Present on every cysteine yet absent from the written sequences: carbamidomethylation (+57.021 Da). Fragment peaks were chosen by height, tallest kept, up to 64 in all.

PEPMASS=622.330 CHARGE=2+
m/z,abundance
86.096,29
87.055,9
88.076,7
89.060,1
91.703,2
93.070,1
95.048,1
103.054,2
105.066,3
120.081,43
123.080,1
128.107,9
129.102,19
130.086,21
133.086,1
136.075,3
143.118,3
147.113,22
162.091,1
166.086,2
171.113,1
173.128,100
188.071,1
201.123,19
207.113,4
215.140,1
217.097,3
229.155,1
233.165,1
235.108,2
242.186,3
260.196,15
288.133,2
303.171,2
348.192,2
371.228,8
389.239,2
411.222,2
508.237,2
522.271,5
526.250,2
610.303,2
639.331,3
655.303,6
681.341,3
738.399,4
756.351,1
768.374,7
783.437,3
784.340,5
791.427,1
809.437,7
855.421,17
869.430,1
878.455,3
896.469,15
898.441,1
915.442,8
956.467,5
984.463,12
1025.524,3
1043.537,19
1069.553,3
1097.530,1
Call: SIFSAVLDELK and a sodium ion in place of a proton (+21.982 Da), position not fixed by the fragments, probability 90%
Measured neutral mass: 1242.645 Da
What each peak is: imm L/I at 86.096; imm F at 120.081; y1-18 at 129.102; y1-17 at 130.086; internal AV-28 at 143.118; y1 at 147.113; internal AV at 171.113; a2 at 173.128; b2 at 201.123; internal FS-28 at 207.113; internal FS-18 at 217.097; internal FS at 235.108; y2-18 at 242.186; y2 at 260.196; b3 at 348.192; y3-18 at 371.228; y3 at 389.239; y4-18 at 508.237; y9^2 at 522.271; y4 at 526.250; y5 at 639.331; y6 at 738.399; y7-18 at 791.427; y7 at 809.437; b8 at 855.421; y8-18 at 878.455; y8 at 896.469; a9 at 956.467; b9 at 984.463; y9-18 at 1025.524; y9 at 1043.537

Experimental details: Protein cleavage by trypsin. Precursors were fragmented using HCD.